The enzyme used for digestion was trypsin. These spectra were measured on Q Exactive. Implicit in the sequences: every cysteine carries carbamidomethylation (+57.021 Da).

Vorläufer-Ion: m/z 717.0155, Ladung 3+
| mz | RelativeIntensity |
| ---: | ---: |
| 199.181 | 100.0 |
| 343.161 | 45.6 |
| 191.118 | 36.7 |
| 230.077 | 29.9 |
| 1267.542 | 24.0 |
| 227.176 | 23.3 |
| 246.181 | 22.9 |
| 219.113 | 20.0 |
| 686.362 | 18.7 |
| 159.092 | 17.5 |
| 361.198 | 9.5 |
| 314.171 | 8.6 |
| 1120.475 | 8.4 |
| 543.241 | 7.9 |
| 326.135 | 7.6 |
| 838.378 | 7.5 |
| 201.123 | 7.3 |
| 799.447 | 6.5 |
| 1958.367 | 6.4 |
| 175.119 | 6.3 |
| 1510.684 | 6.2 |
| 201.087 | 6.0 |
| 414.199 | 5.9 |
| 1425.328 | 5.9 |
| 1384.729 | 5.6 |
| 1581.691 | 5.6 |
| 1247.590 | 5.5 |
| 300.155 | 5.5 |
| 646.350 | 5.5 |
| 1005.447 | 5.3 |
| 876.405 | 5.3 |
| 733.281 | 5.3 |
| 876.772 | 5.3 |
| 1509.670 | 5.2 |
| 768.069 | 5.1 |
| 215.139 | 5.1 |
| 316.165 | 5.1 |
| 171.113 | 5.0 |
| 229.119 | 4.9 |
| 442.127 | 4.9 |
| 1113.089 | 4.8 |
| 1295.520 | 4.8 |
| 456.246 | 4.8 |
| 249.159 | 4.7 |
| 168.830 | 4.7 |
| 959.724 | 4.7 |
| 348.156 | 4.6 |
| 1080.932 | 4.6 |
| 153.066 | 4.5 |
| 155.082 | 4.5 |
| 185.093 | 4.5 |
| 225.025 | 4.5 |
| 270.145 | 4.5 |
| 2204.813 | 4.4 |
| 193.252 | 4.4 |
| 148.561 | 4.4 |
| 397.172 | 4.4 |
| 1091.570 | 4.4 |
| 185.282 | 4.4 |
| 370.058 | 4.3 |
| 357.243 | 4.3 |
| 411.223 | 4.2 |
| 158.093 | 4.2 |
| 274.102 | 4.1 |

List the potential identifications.
1. ILNDLAEIFDEDDRDEVK (confidence 0.99)

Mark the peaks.
246.18 is y2, 646.35 is y5, 876.41 is y7, 1005.45 is y8, 1120.48 is y9, 1267.54 is y10, 1509.67 is y12, 227.18 is b2, 456.25 is b4, 199.18 is a2, 300.16 is DLA internal, 314.17 is LAE internal, 343.16 is LND internal, 414.20 is NDLA internal, 1510.68 is y12+i

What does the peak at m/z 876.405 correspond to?
The peak at m/z 876.405 is y7: the last 7 residues (DDRDEVK), charge 1+.